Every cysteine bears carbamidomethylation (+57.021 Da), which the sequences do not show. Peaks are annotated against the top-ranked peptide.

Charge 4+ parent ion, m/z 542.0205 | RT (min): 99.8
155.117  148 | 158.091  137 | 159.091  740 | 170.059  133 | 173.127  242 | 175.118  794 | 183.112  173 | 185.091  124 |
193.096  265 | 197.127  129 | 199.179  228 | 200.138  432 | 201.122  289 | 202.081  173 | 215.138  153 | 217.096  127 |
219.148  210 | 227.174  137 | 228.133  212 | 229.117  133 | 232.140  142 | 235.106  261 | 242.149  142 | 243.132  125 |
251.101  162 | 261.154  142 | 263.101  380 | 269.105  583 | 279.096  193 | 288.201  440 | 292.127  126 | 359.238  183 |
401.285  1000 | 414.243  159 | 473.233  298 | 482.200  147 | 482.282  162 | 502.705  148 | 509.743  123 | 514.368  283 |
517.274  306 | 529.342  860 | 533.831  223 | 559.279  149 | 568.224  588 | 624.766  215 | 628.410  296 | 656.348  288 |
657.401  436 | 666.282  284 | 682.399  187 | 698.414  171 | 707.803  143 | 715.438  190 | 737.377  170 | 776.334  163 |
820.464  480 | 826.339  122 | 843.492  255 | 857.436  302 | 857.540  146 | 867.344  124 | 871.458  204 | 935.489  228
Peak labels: 401.285 y3 | 175.118 y1 | 568.224 b10^2 | 269.105 b2 | 288.201 y2 | 628.410 y5 | 666.282 b12-18^2 | 514.368 y4 | 624.766 b11^2 | 715.438 y6 | 698.414 y6-17 | 482.200 b8^2 | 158.091 y1-17 | 826.339 b7
Proposed sequence: MHDEDVVHGDLTTSNILLR (prob. 99%)
Elemental formula: C91H149N27O32S | Monoisotopic mass: 2164.0583 Da | Precursor mass error: -2.5 ppm | Bond coverage: 11 of 18 | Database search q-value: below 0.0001 | Protein: non-specific serine/threonine protein kinase (TP53RK, A0A671YH52) | Protein positions: 134-152 | Organism: Sparus aurata | Neutral mass: 2164.053 Da | Order not fixed by the main ion series: M1-H2, D3-V7, G9-D10

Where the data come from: Biological source: Sparus aurata. The sample: material: skin mucus; treatment: repeated net-handling. The digestion used trypsin. The data come from Q Exactive.